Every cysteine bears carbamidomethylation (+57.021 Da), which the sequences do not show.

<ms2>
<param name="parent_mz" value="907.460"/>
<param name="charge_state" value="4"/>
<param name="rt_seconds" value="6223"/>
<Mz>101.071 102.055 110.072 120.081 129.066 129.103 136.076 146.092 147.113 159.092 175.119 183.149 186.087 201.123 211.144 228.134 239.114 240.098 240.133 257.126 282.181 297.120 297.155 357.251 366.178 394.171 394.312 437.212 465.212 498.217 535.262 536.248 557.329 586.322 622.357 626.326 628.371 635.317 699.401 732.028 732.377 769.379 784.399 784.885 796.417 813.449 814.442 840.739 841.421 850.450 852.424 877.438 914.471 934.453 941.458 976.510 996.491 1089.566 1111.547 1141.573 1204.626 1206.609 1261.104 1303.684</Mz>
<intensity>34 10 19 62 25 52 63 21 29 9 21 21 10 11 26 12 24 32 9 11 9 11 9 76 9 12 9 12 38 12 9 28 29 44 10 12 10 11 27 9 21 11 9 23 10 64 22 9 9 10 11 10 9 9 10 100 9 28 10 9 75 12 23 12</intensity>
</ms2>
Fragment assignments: 147.113 = y1+ +K, 357.251 = y3+ +PL, 586.322 = y5+ +ND, 699.401 = y6+ +I, 813.449 = y7+ +N, 976.510 = y8+ +Y, 1204.626 = y10+ +DI, 1303.684 = y11+ +V, 257.126 = b2+ +QQ, 852.424 = b9+, 129.103 = y1-H2O+, 796.417 = y7-NH3+, 239.114 = b2-H2O+, 240.098 = b2-NH3+, 297.120 = b3-NH3+, 394.171 = b4-NH3+, 465.212 = b5-NH3+, 535.262 = b6-H2O+, 536.248 = b6-NH3+, 635.317 = b7-NH3+, 784.399 = b15-H2O++, 784.885 = b15-NH3++, 841.421 = b16-NH3++, 914.471 = b17-H2O++, 996.491 = b18-NH3++, 101.071 = a1+, 183.149 = PL-CO internal, 186.087 = QG internal, 211.144 = PL internal, 228.134 = QV internal, 297.155 = GPAA internal, 102.055 = E immonium, 110.072 = H immonium, 120.081 = F immonium, 136.076 = Y immonium
Leading candidate: QQGPAAVEAVNVFHHLFYEGQVDIYNINDPLK with an M+1 precursor [0.90]
Molecular formula: C166H245N43O49
Theoretical neutral mass: 3624.8001 Da
Matched intensity: 71%
Bonds covered: 10 of 31
Source protein: WD repeat and FYVE domain-containing protein 3 (WDFY3, Q8IZQ1)
Organism: Homo sapiens
Measured neutral mass: 3625.811 Da (M+1 peak)
Residues whose order the peaks leave open: G3-A9, V10-Q21, D23-I24, N28-D29, P30-L31

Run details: Source species: Homo sapiens. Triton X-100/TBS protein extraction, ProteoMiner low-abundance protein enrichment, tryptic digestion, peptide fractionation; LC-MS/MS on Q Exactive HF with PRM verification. Experimental condition: material: kidney tissue; method: LC-MS/MS, Q Exactive HF. Protease for the digest: trypsin. Fragmentation type: HCD.